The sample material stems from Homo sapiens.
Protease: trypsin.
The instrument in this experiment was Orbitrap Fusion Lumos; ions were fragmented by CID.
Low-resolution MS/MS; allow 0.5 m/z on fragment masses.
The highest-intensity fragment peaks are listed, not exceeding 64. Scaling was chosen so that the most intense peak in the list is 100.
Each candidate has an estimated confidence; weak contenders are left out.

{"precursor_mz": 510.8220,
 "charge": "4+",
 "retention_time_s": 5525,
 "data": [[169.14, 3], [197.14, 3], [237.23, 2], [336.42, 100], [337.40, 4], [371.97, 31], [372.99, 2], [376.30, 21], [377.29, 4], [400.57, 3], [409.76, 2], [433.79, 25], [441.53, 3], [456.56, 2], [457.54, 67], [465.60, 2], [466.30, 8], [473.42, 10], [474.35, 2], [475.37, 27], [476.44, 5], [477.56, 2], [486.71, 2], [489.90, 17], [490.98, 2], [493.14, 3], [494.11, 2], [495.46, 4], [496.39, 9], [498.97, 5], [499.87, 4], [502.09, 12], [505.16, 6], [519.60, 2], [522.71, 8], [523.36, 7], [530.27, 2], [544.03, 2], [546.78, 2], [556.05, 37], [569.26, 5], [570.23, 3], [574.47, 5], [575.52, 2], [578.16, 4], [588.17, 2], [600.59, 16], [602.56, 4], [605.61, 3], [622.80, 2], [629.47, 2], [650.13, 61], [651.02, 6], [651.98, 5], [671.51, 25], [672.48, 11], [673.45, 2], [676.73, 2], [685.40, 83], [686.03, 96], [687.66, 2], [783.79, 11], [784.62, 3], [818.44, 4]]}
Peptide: (tmt)-TK(tmt)APDDLVAPVVK(tmt), 0.99
Calculated mass: 2039.2599 Da
Matched intensity: 50%
Bond coverage: 7 of 12
Protein match: U4/U6 small nuclear ribonucleoprotein Prp4 (PRPF4, O43172)
Location: 14-26
Identified fragments: 336.42 y4++; 371.97 y5++; 376.30 y1; 377.29 y1 M+1; 475.37 y2; 476.44 y2 M+1; 544.03 b6++; 574.47 y3; 575.52 y3 M+1; 600.59 b7++; 650.13 b8++; 671.51 y4; 672.48 y4 M+1; 685.40 b9++; 783.79 b11++